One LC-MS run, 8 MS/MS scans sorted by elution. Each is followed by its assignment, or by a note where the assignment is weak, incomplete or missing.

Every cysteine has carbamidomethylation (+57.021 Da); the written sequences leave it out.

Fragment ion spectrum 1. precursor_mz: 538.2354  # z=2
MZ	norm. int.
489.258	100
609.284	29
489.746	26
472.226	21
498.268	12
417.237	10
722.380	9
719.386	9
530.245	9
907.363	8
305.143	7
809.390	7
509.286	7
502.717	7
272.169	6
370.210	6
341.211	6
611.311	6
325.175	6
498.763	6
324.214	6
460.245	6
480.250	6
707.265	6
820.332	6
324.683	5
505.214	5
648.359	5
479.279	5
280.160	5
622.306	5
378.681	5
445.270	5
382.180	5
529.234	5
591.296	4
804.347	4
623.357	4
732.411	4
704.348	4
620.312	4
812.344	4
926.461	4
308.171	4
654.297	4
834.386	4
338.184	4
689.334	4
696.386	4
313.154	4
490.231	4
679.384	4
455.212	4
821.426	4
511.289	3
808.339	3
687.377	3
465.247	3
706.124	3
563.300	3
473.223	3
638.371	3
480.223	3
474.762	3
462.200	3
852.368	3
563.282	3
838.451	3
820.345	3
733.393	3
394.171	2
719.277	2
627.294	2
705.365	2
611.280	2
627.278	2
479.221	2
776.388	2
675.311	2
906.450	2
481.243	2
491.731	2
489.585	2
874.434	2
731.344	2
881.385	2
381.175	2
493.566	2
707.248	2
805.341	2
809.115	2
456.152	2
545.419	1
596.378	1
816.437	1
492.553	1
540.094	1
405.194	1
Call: APSIHGGS(ph)GGR
Reliability: 0.99
Labelled peaks: 305.143 = y7-H3PO4++ | 308.171 = int IHG | 338.184 = int SIH | 456.152 = y4 | 472.226 = y6-H3PO4 | 489.258 = parent-H3PO4++ | 502.717 = y10++ | 529.234 = parent-H2O++ | 563.300 = b6 | 609.284 = y7-H3PO4 | 620.312 = b7 | 689.334 = b8-H3PO4 | 707.265 = y7 | 722.380 = y8-H3PO4 | 809.390 = y9-H3PO4 | 820.345 = y8 | 906.450 = y10-H3PO4 | 907.363 = y9

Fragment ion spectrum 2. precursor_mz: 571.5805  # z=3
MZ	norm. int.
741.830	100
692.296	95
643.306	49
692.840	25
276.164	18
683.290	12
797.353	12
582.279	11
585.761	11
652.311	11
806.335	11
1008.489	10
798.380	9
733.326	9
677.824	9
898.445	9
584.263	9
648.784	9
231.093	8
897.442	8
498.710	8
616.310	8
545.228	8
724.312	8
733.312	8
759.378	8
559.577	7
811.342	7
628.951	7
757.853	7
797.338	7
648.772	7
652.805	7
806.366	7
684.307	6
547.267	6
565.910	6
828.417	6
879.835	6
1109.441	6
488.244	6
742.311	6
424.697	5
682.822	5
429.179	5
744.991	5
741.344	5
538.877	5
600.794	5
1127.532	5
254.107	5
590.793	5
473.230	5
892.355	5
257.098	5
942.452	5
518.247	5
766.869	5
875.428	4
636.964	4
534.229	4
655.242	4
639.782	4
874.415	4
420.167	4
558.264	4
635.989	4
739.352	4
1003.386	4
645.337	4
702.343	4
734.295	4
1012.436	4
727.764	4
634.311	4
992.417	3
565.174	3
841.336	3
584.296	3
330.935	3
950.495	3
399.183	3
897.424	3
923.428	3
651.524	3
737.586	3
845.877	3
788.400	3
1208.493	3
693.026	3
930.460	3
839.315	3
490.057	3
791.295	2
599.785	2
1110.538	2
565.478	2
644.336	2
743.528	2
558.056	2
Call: TEVSETARPSS(ph)PDTR
Reliability: 0.95
Labelled peaks: 276.164 = y2 | 399.183 = b4-H2O | 420.167 = y7++ | 488.244 = y4 | 565.910 = parent-NH3+++ | 584.263 = y10++ | 599.785 = y11-H3PO4++ | 639.782 = y11-H2O++ | 643.306 = y12-H3PO4++ | 648.784 = y11++ | 655.242 = y5 | 683.290 = y12-H2O++ | 692.296 = y12++ | 692.840 = y13-H3PO4++ | 733.326 = y13-NH3++ | 741.344 = y7-H3PO4 | 741.830 = y13++ | 797.353 = y14-H2O++ | 806.366 = y14++ | 839.315 = y7 | 874.415 = b8 | 897.442 = y8-H3PO4 | 898.445 = y8-H3PO4 M+1 | 1127.532 = b11-H3PO4 | 1208.493 = b11-NH3

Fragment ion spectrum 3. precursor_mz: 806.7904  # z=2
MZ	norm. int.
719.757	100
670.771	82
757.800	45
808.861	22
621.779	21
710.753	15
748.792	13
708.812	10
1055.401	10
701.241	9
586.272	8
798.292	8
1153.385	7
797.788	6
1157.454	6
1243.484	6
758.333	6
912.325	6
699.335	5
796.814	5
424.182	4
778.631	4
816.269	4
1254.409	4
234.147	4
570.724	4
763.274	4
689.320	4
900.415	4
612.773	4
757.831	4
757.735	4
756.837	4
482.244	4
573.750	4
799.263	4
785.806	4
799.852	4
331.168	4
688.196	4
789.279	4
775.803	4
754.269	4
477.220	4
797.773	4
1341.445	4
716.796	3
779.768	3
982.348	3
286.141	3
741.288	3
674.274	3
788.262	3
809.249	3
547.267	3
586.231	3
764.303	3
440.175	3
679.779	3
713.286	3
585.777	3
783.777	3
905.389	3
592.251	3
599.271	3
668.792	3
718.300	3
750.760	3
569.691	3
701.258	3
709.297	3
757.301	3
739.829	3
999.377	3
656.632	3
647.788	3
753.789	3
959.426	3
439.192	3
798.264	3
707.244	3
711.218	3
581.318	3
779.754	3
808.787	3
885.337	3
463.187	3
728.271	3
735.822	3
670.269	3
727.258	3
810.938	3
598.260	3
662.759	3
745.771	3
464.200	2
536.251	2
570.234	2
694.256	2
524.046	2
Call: SSPSTGS(ph)LDS(ph)GNESK
Reliability: 0.60
Also possible: SSPSTGS(ph)LDSGNES(ph)K, probability 0.35
Labelled peaks (best match): 234.147 = y2 | 670.771 = y13-H3PO4++ | 699.335 = b8-H3PO4 | 701.258 = y6 | 710.753 = y13-H2O++ | 718.300 = y7-H3PO4 | 719.757 = y13++ | 754.269 = y14-H2O++ | 757.800 = parent-H3PO4++ | 763.274 = y14++ | 797.788 = parent-H2O++ | 798.264 = y7-H2O | 798.292 = parent-NH3++ | 799.263 = y7-NH3 | 816.269 = y7 | 912.325 = b9 | 1055.401 = y10-H3PO4 | 1153.385 = y10 | 1243.484 = y12-H3PO4 | 1254.409 = y11 | 1341.445 = y12

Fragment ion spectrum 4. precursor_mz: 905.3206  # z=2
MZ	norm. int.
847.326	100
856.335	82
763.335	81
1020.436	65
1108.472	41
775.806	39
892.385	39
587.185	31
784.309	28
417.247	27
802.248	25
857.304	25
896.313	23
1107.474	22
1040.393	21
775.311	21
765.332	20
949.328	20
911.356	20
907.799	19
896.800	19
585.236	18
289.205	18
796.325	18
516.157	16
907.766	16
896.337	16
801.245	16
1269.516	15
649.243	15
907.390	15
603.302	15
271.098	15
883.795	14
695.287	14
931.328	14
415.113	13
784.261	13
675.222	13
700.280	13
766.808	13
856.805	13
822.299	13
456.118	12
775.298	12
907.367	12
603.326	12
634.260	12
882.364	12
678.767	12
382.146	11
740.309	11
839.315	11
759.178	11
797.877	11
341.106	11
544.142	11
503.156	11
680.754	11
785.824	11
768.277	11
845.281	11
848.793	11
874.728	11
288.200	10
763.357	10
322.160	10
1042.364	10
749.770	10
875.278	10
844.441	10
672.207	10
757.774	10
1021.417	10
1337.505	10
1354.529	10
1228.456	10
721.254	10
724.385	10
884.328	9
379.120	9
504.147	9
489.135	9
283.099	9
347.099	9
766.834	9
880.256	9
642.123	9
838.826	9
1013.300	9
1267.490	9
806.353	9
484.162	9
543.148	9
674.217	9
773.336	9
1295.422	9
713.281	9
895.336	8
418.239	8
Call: GSS(ph)SGSCSQECGEELR
Reliability: 0.45
Also possible: GSSS(ph)GSCSQECGEELR, probability 0.45; GS(ph)SSGSCSQECGEELR, probability 0.05
Labelled peaks (best match): 288.200 = y2 | 347.099 = int ECG | 417.247 = y3 | 456.118 = b5 | 543.148 = b6 | 603.302 = y5 | 634.260 = y10++ | 763.335 = y6 | 784.309 = y14-H3PO4++ | 856.335 = parent-H3PO4++ | 892.385 = y7 | 896.313 = parent-H2O++ | 896.800 = parent-NH3++ | 949.328 = b10-H3PO4 | 1020.436 = y8 | 1107.474 = y9 | 1267.490 = y10 | 1295.422 = b13-H3PO4 | 1337.505 = y11-NH3 | 1354.529 = y11

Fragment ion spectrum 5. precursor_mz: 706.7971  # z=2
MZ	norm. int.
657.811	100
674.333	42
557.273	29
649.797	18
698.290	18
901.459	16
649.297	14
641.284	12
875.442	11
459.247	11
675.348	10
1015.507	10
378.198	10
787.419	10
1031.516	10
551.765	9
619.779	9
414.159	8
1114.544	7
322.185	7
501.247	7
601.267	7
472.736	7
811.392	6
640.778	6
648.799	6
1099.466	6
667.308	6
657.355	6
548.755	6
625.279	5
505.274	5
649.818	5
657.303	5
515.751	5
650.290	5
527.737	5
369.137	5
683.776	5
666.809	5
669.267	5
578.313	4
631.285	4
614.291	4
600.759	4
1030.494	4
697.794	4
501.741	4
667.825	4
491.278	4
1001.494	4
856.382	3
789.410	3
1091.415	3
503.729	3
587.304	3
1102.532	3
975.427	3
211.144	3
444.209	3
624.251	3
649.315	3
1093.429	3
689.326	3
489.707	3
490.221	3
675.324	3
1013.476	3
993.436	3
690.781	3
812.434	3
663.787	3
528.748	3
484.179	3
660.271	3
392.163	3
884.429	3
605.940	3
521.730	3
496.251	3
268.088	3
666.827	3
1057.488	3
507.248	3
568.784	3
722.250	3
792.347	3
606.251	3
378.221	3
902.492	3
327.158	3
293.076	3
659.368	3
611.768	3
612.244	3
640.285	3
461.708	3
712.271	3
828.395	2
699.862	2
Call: SNT(ph)ENLSQHFR
Reliability: 0.95
Labelled peaks: 322.185 = y2 | 414.159 = b4-H3PO4 | 444.209 = int ENLS | 459.247 = y3 | 507.248 = y8-NH3++ | 515.751 = y8++ | 557.273 = y9-H3PO4++ | 587.304 = y4 | 606.251 = y9++ | 614.291 = y10-H3PO4++ | 641.284 = b6-H3PO4 | 657.303 = y5-NH3 | 657.811 = parent-H3PO4++ | 674.333 = y5 | 697.794 = parent-H2O++ | 698.290 = parent-NH3++ | 722.250 = b6-NH3 | 787.419 = y6 | 856.382 = b8-H3PO4 | 884.429 = y7-NH3 | 901.459 = y7 | 993.436 = b9-H3PO4 | 1013.476 = y8-NH3 | 1030.494 = y8 | 1091.415 = b9

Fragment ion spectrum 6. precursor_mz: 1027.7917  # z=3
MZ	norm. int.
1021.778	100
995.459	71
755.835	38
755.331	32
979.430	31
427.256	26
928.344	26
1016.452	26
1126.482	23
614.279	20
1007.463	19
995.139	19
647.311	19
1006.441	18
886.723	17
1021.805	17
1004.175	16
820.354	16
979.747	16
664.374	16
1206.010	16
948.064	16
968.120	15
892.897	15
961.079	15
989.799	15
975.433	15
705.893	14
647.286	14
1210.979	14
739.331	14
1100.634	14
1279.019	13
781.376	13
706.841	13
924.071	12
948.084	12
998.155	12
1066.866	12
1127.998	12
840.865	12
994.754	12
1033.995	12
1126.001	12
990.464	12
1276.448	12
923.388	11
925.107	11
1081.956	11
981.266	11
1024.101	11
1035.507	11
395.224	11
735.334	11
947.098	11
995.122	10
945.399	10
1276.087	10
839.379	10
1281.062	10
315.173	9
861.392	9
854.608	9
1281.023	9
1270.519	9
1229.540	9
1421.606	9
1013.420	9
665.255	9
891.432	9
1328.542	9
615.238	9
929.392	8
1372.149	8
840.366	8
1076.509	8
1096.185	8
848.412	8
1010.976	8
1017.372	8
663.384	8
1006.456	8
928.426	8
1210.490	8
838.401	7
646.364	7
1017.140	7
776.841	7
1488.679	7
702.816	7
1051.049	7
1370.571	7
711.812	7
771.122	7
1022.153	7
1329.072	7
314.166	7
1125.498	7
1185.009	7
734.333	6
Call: EIAIVHS(ph)DAEKEQEEEEQKQEM(ox)EVK
Reliability: 0.90
Labelled peaks: 314.166 = b3 | 427.256 = b4 | 647.311 = y10++ | 663.384 = b6 | 702.816 = y11-H2O++ | 711.812 = y11++ | 781.376 = b14-H3PO4++ | 840.366 = y13++ | 840.865 = y13++ M+1 | 945.399 = b8 | 995.139 = parent-H3PO4+++ | 1006.456 = parent-CH4SO+++ | 1016.452 = b9 | 1021.778 = parent-H2O+++ | 1035.507 = y8 | 1126.482 = y18++ | 1229.540 = y20-H3PO4++

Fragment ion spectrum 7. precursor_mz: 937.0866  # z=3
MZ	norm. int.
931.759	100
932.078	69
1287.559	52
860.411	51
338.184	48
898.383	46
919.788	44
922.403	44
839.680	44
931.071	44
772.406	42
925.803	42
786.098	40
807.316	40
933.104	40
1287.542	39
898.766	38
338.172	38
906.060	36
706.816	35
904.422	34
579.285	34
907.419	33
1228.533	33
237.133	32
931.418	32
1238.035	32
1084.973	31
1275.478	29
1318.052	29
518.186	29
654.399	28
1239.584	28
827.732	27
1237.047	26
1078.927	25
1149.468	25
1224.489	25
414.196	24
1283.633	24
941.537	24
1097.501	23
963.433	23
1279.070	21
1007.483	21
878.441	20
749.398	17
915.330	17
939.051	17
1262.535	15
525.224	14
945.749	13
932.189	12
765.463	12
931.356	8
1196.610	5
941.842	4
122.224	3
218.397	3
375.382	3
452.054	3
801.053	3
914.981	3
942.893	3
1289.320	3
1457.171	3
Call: VHTPSGAVEECY(ph)VSELDSDKHTIR
Reliability: 0.60
Also possible: VHTPSGAVEECYVS(ph)ELDSDKHTIR, probability 0.20; VHTPSGAVEECYVSELDS(ph)DKHTIR, probability 0.10
Labelled peaks (best match): 237.133 = b2 | 338.184 = b3 | 579.285 = b6 | 654.399 = y5 | 749.398 = b8 | 860.411 = b9-H2O | 878.441 = b9 | 904.422 = parent-H3PO4+++ | 931.071 = parent-H2O+++ | 931.418 = parent-NH3+++ | 931.759 = parent-NH3+++ M+1 | 1007.483 = b10 | 1196.610 = y10-NH3 | 1283.633 = y11-NH3 | 1318.052 = b23++

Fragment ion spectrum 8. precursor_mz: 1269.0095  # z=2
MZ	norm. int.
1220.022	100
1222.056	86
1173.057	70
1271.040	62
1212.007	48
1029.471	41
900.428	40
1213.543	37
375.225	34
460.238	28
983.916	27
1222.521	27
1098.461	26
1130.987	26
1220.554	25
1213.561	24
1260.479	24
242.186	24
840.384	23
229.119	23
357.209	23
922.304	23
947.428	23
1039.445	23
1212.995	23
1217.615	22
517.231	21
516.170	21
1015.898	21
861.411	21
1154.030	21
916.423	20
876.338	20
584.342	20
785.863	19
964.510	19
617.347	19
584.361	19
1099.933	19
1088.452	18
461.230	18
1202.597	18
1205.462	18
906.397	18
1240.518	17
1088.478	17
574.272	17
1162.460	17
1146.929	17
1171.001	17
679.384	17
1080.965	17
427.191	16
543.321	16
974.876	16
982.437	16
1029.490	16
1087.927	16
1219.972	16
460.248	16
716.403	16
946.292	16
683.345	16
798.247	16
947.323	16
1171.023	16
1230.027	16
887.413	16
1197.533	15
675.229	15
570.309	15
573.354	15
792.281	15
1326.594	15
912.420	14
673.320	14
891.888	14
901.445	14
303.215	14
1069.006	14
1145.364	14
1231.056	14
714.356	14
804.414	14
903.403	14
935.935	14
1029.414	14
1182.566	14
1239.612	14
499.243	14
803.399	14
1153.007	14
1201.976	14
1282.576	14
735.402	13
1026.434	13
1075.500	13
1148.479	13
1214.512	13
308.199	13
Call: VEEDLKADEPSS(ph)EES(ph)DLEIDK
Reliability: 0.65
Also possible: VEEDLKADEPS(ph)SEES(ph)DLEIDK, probability 0.20; anything else, probability 0.15
Labelled peaks (best match): 229.119 = b2 | 357.209 = y3-H2O | 375.225 = y3 | 617.347 = y5 | 714.356 = b6 | 900.428 = b8 | 983.916 = y17-H3PO4++ | 1029.471 = b9 | 1213.561 = b11 | 1220.022 = parent-H3PO4++ | 1260.479 = parent-NH3++ | 1282.576 = b12-H3PO4

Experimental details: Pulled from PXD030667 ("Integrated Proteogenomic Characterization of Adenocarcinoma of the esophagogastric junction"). Derived from Homo sapiens. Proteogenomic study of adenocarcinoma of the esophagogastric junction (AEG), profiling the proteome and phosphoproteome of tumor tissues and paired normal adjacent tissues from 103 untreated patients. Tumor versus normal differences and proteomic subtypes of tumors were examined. Proteins were digested with trypsin. Source instrument: autoflex.